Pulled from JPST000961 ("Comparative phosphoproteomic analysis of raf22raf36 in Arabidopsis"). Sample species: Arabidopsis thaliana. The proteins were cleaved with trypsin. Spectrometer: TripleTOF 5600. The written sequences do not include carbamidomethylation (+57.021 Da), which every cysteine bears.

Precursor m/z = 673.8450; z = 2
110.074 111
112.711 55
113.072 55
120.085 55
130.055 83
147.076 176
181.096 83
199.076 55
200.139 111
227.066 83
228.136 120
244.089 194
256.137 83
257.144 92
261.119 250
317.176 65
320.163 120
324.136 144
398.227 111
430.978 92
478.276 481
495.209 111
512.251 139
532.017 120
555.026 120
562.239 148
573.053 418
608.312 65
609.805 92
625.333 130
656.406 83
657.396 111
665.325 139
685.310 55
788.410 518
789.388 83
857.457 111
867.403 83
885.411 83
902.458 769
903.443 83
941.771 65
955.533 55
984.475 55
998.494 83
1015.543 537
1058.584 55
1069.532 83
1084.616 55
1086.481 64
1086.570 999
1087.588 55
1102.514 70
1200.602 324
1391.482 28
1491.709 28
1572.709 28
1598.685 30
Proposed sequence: NIIHFYNLANQ
Confidence: confident, 99%
Also possible: none in contention
Modified residues: none | Precursor mass error: -1.8 ppm | Bonds covered: 8 of 10 | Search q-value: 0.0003 | Measured neutral mass: 1345.675 Da
Annotated peaks:
- 110.074: immonium H
- 147.076: y(1)+
- 200.139: a(2)+
- 228.136: b(2)+
- 244.089: y(2)-NH3+
- 261.119: y(2)+
- 478.276: b(4)+
- 562.239: internal HFYN
- 608.312: b(5)-NH3+
- 625.333: b(5)+
- 665.325: prec-NH3++
- 788.410: b(6)+
- 885.411: b(7)-NH3+
- 902.458: b(7)+
- 998.494: b(8)-NH3+
- 1015.543: b(8)+
- 1058.584: a(9)+
- 1069.532: b(9)-NH3+
- 1086.570: b(9)+
- 1102.514: y(9)-NH3+
- 1200.602: b(10)+